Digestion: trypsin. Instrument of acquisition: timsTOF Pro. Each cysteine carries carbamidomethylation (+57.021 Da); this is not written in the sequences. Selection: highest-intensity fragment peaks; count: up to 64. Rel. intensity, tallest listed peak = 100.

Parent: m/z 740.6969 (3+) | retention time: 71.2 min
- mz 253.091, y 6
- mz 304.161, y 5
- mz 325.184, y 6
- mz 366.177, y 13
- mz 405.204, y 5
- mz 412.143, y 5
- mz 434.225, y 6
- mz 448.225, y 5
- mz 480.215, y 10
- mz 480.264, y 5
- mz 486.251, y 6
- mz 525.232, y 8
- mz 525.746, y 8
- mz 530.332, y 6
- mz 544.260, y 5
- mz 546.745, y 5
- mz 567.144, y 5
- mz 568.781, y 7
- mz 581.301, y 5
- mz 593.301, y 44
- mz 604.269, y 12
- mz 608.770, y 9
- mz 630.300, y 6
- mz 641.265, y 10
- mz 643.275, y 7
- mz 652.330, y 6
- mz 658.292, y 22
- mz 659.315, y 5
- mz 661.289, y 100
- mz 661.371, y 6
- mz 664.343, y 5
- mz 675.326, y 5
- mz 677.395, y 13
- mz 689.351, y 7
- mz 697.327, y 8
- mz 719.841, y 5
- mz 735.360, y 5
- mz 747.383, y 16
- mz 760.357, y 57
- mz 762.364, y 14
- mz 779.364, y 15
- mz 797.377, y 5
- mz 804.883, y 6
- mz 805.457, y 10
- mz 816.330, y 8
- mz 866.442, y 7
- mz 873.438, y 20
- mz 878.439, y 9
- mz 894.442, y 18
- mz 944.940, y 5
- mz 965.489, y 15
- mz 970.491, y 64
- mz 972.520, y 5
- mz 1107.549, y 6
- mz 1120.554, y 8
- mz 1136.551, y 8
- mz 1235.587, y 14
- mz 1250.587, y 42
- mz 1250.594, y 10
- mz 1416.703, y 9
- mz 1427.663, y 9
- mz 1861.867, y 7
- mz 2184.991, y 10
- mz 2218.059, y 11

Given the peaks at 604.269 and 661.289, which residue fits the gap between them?
They sit 57.020 apart, and that matches glycine (G) (residue mass 57.021).

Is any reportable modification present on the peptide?
No, nothing to report.

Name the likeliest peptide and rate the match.
DHINIPGFAGNNPLVGANDER
Confidence: 0.99

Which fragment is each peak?
661.289 y6
970.491 y9
760.357 y7
593.301 b5
873.438 y8
894.442 b8
747.383 b7
965.489 b9
366.177 b3
604.269 y5
480.215 b4
1250.594 b12
1136.551 b11
568.781 b11 2+
643.275 y6-H2O
253.091 b2
325.184 int NIP
304.161 y2

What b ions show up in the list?
b2, b3, b4, b5, b7, b8, b9, b11 and b12.

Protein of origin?
Purine nucleoside phosphorylase (pnp5b, A0A6P6JNC3, Carassius auratus), residues 138 to 158 (not unique: other genes encoding it, 9).

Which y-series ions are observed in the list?
y2, y5, y6, y7, y8 and y9.